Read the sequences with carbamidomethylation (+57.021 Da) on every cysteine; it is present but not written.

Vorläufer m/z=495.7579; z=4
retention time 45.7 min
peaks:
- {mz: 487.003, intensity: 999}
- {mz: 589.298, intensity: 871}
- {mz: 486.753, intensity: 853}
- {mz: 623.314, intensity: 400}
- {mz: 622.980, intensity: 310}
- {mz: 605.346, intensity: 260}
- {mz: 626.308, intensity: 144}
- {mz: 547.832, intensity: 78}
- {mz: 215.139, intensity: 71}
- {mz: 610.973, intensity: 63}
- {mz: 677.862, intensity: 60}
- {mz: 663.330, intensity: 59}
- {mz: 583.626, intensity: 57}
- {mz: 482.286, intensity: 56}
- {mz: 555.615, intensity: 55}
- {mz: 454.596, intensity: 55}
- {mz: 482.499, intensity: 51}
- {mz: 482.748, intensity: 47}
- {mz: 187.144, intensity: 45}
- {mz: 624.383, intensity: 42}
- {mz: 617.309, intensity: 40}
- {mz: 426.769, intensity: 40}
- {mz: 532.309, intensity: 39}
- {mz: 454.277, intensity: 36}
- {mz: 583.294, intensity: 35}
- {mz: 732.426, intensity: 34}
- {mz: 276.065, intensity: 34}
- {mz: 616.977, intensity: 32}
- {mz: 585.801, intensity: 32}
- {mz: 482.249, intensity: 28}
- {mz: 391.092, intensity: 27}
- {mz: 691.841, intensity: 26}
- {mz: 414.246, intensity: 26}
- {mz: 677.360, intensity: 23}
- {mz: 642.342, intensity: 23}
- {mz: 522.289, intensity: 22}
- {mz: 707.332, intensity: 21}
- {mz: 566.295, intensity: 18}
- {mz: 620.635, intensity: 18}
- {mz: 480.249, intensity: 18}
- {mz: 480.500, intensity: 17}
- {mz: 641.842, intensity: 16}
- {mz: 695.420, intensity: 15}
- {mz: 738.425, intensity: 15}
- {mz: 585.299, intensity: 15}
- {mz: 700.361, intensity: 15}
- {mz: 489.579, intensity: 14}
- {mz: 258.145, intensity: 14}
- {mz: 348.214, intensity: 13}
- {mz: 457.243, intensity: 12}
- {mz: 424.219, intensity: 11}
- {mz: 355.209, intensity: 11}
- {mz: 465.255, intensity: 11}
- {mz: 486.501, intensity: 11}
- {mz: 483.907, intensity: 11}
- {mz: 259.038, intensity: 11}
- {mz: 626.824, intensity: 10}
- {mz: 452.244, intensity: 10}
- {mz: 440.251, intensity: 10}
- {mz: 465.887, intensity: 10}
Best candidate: ITTGAHFAEQWNGLVAHK
Conf.: 0.99
Also possible: nothing close
Monoisotopic mass: 1979.0013 Da; Error: +0.6 ppm; Organism: Salmonella typhimurium; Residues whose order the peaks leave open: G4-H6, A8-W11, A16-K18
Identified fragments:
355.209 y3
454.277 y4
624.383 y6
738.425 y7
626.824 y11^2
700.361 y12^2
555.615 y15^3
589.298 y16^3
622.980 y17^3
215.139 b2
707.332 b13^2
691.841 y12-NH3^2
187.144 a2
623.314 y17^3 iso1

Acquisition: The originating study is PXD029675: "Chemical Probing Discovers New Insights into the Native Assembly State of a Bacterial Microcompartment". Taxonomy: Salmonella enterica subsp. enterica serovar Typhimurium str. LT2. The sample: strain: LT2; treatment: DSSO cross-linker. Proteins were cut into peptides with trypsin. The fragmentation method was CID, and the measurements were made on Orbitrap Fusion Lumos.